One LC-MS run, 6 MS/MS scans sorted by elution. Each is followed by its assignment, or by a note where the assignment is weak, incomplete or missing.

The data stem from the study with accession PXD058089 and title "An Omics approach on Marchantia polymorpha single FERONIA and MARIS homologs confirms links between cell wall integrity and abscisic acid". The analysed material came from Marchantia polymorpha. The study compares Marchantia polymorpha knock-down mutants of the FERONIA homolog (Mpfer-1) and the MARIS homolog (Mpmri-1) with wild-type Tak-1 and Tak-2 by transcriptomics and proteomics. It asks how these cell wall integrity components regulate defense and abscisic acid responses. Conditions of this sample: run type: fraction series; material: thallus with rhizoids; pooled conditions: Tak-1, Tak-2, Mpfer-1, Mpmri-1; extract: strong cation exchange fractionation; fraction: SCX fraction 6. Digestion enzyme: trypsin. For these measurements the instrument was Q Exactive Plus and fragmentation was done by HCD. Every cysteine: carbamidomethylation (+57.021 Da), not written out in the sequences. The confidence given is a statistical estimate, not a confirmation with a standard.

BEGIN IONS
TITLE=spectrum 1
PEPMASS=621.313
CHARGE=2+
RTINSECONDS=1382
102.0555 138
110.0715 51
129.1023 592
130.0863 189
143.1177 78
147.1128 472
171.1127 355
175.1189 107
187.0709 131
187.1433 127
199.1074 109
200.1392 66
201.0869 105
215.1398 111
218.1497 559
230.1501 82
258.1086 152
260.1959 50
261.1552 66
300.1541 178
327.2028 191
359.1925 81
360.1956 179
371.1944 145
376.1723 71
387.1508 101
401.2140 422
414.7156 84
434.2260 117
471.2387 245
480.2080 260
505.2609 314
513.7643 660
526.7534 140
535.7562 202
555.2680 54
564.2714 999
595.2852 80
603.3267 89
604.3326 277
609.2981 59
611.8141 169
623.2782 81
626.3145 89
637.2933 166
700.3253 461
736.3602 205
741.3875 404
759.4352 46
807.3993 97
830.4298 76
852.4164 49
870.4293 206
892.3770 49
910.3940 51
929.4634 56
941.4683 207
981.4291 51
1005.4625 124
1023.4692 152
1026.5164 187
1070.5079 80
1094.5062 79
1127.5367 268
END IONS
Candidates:
1. IGEAEHVASEAK as its M+1 isotope - confident
Modified residues: none
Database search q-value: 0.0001
Observed mass: 1240.611 Da (M+1 peak)
Residues whose order the peaks leave open: S9-E10
Fragment matches: immonium E (102.06); immonium H (110.07); y1-H2O (129.10); y1-NH3 (130.09); a2 (143.12); y1 (147.11); b2 (171.11); internal GE (187.07); y2-H2O (200.14); internal EA (201.09); y2 (218.15); internal GEA (258.11); b3 (300.15); b4 (371.19); internal GEAE (387.15); y4 (434.23); y9^2 (471.24); y5 (505.26); y10-H2O^2 (526.75); y10^2 (535.76); y11-H2O^2 (555.27); y11^2 (564.27); y6 (604.33); a6 (609.30); precursor-H2O^2 (611.81); b6 (637.29); b7 (736.36); y7 (741.39); b8 (807.40); y8-H2O (852.42); y8 (870.43); y9 (941.47); b10-H2O (1005.46); b10 (1023.47); y10 (1070.51); b11 (1094.51); y11 (1127.54)

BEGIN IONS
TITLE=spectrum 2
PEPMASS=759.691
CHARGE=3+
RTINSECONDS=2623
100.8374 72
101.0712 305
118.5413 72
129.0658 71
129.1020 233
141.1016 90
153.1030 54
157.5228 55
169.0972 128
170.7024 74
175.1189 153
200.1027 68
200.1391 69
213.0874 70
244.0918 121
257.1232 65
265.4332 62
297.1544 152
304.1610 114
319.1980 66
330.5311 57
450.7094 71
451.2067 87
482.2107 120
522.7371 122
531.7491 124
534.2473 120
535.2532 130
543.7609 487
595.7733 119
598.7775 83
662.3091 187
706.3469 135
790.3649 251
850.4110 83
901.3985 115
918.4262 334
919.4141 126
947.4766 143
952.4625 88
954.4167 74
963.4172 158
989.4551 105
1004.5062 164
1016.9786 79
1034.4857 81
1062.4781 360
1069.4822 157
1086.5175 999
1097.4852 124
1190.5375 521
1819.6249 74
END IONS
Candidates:
1. AGDEGFRETVQPAQQQTEER as its M+1 isotope - confident
Modified residues: none
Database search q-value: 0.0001
Observed mass: 2276.051 Da (M+1 peak)
Residues whose order the peaks leave open: A1-G2, G5-F6, R7-T9, T17-E18
Fragment matches: a2 (101.07); b2 (129.07); internal PA-CO (141.10); internal PA (169.10); y1 (175.12); internal AQ (200.10); b3 (244.09); internal QQ (257.12); internal QPA (297.15); y2 (304.16); y7-H2O^2 (450.71); y7-NH3^2 (451.21); b9^2 (482.21); b10-H2O^2 (522.74); b10^2 (531.75); y4 (534.25); y9-NH3^2 (535.25); y9^2 (543.76); b11^2 (595.77); y10-H2O^2 (598.78); y5 (662.31); y6 (790.36); y14^2 (850.41); y7-NH3 (901.40); y7 (918.43); y16^2 (952.46); b9 (963.42); y8 (989.46); y17^2 (1016.98); a10 (1034.49); b10 (1062.48); y9-NH3 (1069.48); y9 (1086.52); b11 (1190.54)

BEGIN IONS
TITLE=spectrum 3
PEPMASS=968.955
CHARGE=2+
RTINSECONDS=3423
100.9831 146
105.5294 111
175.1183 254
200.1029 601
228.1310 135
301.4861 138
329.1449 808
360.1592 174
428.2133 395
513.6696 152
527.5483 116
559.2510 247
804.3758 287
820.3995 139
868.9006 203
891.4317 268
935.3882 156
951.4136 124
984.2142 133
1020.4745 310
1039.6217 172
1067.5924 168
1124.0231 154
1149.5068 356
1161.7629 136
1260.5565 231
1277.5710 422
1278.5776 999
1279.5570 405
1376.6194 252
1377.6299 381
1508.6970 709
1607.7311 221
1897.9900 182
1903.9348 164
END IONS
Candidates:
1. AQEVMVQ[Deamidated]EEAEEMQKR as its M+1 isotope - leaning
2. AQEVMVQEEAEEMQKR as its M+2 isotope - doubtful
Deamidation and a 13C precursor both add about 1 Da.
Observed mass: 1935.895 Da (M+1 peak)
Fragment matches for the leading candidate: y1 (175.12); b2 (200.10); b3 (329.14); internal EVM (360.16); b4 (428.21); b5 (559.25); y13^2 (804.38); y6 (820.40); y14^2 (868.90); y7 (891.43); y8 (1020.47); y9 (1149.51); y10-H2O (1260.56); y10 (1278.58); y11 (1377.63); y12 (1508.70); y13 (1607.73)

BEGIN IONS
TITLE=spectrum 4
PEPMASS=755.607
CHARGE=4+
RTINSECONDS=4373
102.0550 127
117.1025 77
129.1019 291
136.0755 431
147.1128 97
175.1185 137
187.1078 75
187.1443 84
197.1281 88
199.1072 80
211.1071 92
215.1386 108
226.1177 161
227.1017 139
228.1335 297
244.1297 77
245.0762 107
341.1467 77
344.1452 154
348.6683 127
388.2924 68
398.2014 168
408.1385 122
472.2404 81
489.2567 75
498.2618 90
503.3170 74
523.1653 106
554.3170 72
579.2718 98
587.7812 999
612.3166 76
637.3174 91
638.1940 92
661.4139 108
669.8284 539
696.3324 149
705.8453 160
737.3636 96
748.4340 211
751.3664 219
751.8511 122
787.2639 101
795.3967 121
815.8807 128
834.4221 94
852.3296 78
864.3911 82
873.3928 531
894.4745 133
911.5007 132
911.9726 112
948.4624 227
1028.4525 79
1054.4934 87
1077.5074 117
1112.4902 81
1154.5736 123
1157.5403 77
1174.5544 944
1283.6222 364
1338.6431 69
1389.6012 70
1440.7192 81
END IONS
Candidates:
1. DKLN[Deamidated]SHVVTIDDYEDVPENSEDDLKK as its M+1 isotope - fairly confident
Modified residues: deamidation on N4
Observed mass: 3018.399 Da (M+1 peak)
Residues whose order the peaks leave open: D1-K2, L3-N4, S5-H6, I10-D11, S20-D22, L24-K25
Fragment matches: immonium E (102.06); y1-H2O (129.10); immonium Y (136.08); y1 (147.11); internal TI-CO (187.14); internal VP (197.13); internal TI (215.14); b2-H2O (226.12); b2-NH3 (227.10); b2 (244.13); internal ED (245.08); internal PEN (341.15); internal IDD (344.15); b6^2 (348.67); y3 (388.29); b7^2 (398.20); internal DYE (408.14); b4 (472.24); b9-H2O^2 (489.26); b9^2 (498.26); y4 (503.32); internal DDYE (523.17); y10-NH3^2 (579.27); y10^2 (587.78); b11^2 (612.32); y11^2 (637.32); b12^2 (669.83); b6 (696.33); b13^2 (751.37); b7 (795.40); b14^2 (815.88); y7 (834.42); b15-H2O^2 (864.39); b15^2 (873.39); b8 (894.47); y8 (948.46); y9 (1077.51); y10-NH3 (1157.54); y10 (1174.55); b12 (1338.64)

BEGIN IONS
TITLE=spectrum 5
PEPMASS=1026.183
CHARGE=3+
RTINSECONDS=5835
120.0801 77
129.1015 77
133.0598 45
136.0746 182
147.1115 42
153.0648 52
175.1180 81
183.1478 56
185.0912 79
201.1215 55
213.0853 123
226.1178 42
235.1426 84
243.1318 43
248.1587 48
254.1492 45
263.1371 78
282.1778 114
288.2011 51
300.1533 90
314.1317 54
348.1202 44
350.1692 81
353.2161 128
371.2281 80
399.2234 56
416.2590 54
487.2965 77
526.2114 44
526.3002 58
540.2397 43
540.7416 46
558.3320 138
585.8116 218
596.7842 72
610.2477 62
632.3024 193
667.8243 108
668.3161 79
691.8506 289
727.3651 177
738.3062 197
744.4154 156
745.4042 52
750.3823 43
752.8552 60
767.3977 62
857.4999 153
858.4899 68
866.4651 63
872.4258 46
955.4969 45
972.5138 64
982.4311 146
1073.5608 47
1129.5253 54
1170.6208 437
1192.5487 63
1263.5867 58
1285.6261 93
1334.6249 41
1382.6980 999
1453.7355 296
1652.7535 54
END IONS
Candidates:
1. VYSMEQPFPLAASTVAPDPTDLWAAQIR as its M+2 isotope - confident
Modified residues: none
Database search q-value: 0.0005
Observed mass: 3075.527 Da (M+2 peak)
Residues whose order the peaks leave open: V1-Y2, M4-E5, P7-F8, P9-L10, S13-V15
Fragment matches: immonium F (120.08); immonium Y (136.07); y1 (175.12); internal PD-CO (185.09); internal TV (201.12); internal PD (213.09); internal QP (226.12); a2 (235.14); b2 (263.14); internal PLA (282.18); y2 (288.20); internal DPT (314.13); internal SME (348.12); b3 (350.17); internal PLAA (353.22); y3 (416.26); y4 (487.30); internal PDPTD (526.21); internal PFPLA (526.30); y5 (558.33); y10^2 (585.81); b5 (610.25); y12^2 (691.85); y13^2 (727.37); b6 (738.31); y6 (744.42); y7 (857.50); y8-NH3 (955.50); y8 (972.51); b8 (982.43); y9 (1073.56); y10 (1170.62); b10 (1192.55); b11 (1263.59); y11 (1285.63); b12 (1334.62); y12 (1382.70); y13 (1453.74)

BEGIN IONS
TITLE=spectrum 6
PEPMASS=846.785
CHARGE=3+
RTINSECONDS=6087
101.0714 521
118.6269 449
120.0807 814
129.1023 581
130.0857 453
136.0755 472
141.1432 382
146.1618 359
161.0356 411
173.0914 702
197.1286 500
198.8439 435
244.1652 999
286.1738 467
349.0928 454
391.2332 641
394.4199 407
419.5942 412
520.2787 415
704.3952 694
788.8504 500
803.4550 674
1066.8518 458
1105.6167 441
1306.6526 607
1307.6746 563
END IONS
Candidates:
1. TALTDAASVSSLLTTTEAVIAEFPK as its M+2 isotope - fairly confident
Modified residues: none
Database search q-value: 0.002
Observed mass: 2537.333 Da (M+2 peak)
Residues whose order the peaks leave open: T1-A2, T4-A18, I20-A21, P24-K25
Fragment matches: immonium F (120.08); y1-H2O (129.10); y1-NH3 (130.09); b2 (173.09); y2 (244.17); b3 (286.17); y3 (391.23); y4 (520.28); y6 (704.40); y7 (803.46)